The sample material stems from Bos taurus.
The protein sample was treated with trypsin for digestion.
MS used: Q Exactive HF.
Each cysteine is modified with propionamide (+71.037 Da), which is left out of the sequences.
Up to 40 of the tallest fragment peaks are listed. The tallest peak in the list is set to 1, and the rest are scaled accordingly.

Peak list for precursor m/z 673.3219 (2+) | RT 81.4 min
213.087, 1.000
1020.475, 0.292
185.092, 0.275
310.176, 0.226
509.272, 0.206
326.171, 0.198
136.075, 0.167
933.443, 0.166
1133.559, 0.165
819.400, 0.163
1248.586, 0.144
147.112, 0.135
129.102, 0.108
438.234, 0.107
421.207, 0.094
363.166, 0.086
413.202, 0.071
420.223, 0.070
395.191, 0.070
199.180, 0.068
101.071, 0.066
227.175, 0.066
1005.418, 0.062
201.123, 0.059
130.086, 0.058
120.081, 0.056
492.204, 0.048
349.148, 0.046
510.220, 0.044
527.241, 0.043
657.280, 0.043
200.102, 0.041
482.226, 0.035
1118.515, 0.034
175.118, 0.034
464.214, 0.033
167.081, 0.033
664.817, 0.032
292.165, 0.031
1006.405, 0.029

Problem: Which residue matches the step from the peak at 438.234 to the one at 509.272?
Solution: It works out to 71.038, which fits alanine (A) (residue mass 71.037).

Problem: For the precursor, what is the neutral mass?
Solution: The neutral mass is 1344.629 Da, from (m/z − 1.00728) × 2.

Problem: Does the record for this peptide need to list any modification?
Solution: Nope.

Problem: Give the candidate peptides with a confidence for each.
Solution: PDLSNFYAQYK - 99%

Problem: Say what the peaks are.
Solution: 147.112 y1 | 310.176 y2 | 438.234 y3 | 509.272 y4 | 819.400 y6 | 933.443 y7 | 1020.475 y8 | 1133.559 y9 | 1248.586 y10 | 213.087 b2 | 326.171 b3 | 413.202 b4 | 527.241 b5 | 129.102 y1-H2O | 130.086 y1-NH3 | 292.165 y2-H2O | 420.223 y3-H2O | 421.207 y3-NH3 | 395.191 b4-H2O | 510.220 b5-NH3 | 657.280 b6-NH3 | 185.092 a2 | 200.102 internal-AQ | 201.123 internal-LS | 349.148 internal-SNF | 363.166 internal-YAQ | 101.071 immonium Q | 120.081 immonium F | 136.075 immonium Y

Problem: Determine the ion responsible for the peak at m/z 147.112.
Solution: m/z 147.112: y1, the last residue (K), charge 1+.

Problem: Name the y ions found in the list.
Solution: y1, y2, y3, y4, y6, y7, y8, y9 and y10.

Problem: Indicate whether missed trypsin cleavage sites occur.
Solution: No.